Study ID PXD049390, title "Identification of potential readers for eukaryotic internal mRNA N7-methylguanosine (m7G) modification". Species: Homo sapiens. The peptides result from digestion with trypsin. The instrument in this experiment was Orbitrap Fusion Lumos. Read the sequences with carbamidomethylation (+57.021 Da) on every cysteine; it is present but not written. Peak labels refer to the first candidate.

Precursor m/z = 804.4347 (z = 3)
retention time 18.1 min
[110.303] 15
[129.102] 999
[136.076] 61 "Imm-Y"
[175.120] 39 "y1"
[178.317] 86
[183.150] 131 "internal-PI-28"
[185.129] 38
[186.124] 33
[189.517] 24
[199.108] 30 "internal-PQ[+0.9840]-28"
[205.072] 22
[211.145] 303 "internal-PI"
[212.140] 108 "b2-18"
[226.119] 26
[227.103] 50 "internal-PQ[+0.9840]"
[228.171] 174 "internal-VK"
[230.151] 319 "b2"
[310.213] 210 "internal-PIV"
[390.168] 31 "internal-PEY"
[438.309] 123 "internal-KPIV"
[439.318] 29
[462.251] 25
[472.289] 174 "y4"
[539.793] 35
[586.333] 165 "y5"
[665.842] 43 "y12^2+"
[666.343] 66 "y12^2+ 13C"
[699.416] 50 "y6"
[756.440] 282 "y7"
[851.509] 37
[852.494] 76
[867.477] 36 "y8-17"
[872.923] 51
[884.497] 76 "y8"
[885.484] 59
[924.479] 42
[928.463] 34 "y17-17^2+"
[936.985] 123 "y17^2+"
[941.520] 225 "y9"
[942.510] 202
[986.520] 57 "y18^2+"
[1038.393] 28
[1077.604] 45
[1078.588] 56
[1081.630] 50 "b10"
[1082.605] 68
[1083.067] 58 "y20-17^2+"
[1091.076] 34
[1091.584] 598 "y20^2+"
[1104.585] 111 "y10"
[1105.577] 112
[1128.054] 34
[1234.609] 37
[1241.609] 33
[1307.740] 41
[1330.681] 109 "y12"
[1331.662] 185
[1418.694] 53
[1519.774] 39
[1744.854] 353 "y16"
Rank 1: TKPIVKPQ[+0.9840]TSPEYGQGINPISR (medium)